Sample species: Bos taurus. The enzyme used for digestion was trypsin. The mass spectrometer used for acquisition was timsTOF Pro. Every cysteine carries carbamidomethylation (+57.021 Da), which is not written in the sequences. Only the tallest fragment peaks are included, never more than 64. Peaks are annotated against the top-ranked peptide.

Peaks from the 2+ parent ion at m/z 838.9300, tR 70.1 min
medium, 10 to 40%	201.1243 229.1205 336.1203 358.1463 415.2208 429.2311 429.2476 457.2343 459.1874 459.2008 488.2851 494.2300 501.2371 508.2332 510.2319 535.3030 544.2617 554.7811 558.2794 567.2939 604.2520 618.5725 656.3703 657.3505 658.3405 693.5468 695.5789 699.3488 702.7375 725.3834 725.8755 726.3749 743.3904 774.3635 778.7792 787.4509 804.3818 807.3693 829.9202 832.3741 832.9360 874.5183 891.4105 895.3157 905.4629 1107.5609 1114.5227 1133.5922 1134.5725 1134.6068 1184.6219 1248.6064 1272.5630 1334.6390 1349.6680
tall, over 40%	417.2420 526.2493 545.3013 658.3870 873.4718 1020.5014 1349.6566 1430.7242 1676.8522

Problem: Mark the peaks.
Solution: [(417.2420, "y3 +ELR"), (545.3013, "y4 +Q"), (658.3870, "y5 +I"), (873.4718, "y7 +SQ"), (1020.5014, "y8 +M(ox)"), (1133.5922, "y9 +L"), (567.2939, "y9++"), (1248.6064, "y10 +D"), (1349.6680, "y11 +T"), (229.1205, "b2 +EV"), (429.2311, "b4 +VT"), (544.2617, "b5 +D"), (657.3505, "b6 +L"), (804.3818, "b7 +M(ox)"), (891.4105, "b8 +S"), (535.3030, "y9-CH4SO++"), (1184.6219, "y10-CH4SO"), (1430.7242, "y12-H2O"), (526.2493, "b5-H2O"), (1114.5227, "b10-H2O"), (201.1243, "a2"), (829.9202, "precursor-H2O++"), (1676.8522, "precursor")]

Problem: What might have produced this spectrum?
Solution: EVVTDLM(ox)SQIQELR - secure

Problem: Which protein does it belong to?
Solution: Kinesin-like protein KIF15 (KIF15, A0AAA9T2V7), residues 1024 to 1037.

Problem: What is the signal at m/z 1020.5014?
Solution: You are looking at y8 at m/z 1020.5014, which corresponds to the last 8 residues (MSQIQELR), charge 1+.

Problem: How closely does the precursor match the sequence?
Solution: With a calculated m/z of 838.9298, the error comes to +0.2 ppm.

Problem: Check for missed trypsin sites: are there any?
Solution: No missed sites.